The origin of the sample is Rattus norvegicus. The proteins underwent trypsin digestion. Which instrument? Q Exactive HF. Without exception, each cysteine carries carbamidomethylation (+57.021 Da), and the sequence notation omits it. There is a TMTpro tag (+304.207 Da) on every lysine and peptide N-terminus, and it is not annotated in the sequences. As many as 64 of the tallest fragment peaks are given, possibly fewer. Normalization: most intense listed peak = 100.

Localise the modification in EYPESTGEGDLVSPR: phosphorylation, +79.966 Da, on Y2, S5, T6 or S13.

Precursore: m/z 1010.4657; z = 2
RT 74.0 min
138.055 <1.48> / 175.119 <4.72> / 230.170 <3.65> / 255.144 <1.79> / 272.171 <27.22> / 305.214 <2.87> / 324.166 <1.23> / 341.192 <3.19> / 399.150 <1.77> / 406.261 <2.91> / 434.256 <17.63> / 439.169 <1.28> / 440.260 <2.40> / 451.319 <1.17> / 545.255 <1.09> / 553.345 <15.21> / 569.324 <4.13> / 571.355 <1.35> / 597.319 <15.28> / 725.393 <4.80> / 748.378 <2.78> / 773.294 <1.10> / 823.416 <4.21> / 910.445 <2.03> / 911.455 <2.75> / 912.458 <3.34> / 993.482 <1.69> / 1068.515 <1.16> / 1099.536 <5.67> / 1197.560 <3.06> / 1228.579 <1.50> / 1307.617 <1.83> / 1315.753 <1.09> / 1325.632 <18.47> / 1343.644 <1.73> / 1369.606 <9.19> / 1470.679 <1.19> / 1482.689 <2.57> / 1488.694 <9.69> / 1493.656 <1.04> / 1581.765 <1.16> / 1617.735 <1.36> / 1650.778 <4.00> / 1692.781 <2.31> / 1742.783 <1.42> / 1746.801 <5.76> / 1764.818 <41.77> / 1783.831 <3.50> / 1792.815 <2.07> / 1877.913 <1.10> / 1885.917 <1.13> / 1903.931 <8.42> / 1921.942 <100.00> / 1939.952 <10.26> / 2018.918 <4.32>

b8 at 1197.560, b10 at 1369.606 and b11 at 1482.689 can be matched with the modification on S13, but not with it on T6. The observation of b8 at 1197.560, b10 at 1369.606 and b11 at 1482.689 is consistent with S13 and inconsistent with S5. Placement on S13 fits b2 at 597.319, b4 at 823.416 and b10 at 1369.606; placement on Y2 does not. S13 is the site: EYPESTGEGDLVS(+79.97)PR.

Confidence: very high, 99%
Fragment assignments:
mz,ion
175.119,y1
272.171,y2
439.169,y3
434.256,b1
597.319,b2
823.416,b4
910.445,b5
1068.515,b7
1197.560,b8
1369.606,b10
1482.689,b11
1581.765,b12
255.144,y2-NH3
341.192,y3-H3PO4
440.260,y4-H3PO4
553.345,y5-H3PO4
725.393,y7-H3PO4
911.455,y9-H3PO4
1099.536,y11-H3PO4
1228.579,y12-H3PO4
1325.632,y13-H3PO4
1488.694,y14-H3PO4
993.482,b6-H2O
1650.778,b13-H3PO4
406.261,a1
569.324,a2
305.214,whole tag